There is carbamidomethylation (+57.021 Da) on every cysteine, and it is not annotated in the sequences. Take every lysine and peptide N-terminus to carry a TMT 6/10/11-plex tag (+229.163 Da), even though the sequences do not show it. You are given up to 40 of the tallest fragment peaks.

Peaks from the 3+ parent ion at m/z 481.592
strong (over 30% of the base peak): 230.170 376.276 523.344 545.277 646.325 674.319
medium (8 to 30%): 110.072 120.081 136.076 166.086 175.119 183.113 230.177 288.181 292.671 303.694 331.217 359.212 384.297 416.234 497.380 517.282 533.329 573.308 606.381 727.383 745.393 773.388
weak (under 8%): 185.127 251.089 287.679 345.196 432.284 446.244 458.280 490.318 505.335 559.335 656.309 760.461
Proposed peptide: EGEEVM[+15.9949]FK
Confidence in the match: secure
Alternatives: none close
Modifications: oxidation on M6 | Formula: C58[13C]8H105N11[15N]2O20S | Monoisotopic mass: 1441.7529 Da | Share of listed intensity explained: 71% | Bond coverage: 7 of 7 | Protein match: Cytoplasmic dynein 1 heavy chain 1 (DYNC1H1, Q14204) | Order not shown by the fragments: none
Matched peaks:
b4 674.32
y1 376.28
b3 545.28
cleaved tag 230.17
y2 523.34
a4 646.33
y3-CH4SO 606.38
immonium F 120.08
a3 517.28
b1 359.21
b2 416.23
b5 773.39
a5 745.39
a1 331.22
b4-H2O 656.31
y2-H2O 505.34

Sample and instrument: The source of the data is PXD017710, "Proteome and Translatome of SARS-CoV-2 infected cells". Species of origin: Homo sapiens. Proteolysis: trypsin. Which instrument and fragmentation? Q Exactive HF and HCD.